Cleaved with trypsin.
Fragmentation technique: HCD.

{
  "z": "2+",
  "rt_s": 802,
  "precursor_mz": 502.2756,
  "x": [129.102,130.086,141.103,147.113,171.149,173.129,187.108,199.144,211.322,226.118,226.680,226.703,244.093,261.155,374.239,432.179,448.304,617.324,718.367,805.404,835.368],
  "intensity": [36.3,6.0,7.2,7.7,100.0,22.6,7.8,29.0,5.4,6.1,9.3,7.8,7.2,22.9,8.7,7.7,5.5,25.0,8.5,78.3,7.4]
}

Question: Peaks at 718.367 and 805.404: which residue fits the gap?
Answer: The residue matching the gap of 87.037 is serine (S), residue mass 87.032.

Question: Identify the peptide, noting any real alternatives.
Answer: VVSTGGELNK, 0.99

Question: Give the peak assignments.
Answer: [(129.102, "y1-18"), (130.086, "y1-17"), (147.113, "y1"), (171.149, "a2"), (187.108, "VS internal"), (199.144, "b2"), (244.093, "GGE internal"), (261.155, "y2"), (374.239, "y3"), (617.324, "y6"), (718.367, "y7"), (805.404, "y8")]

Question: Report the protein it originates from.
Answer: Uncharacterized HTH-type transcriptional regulator YdjF (ydjF, P77721), residues 138 to 147.

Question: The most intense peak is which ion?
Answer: Peak at m/z 171.149, assigned a2: the first 2 residues (VV), charge 1+, minus CO.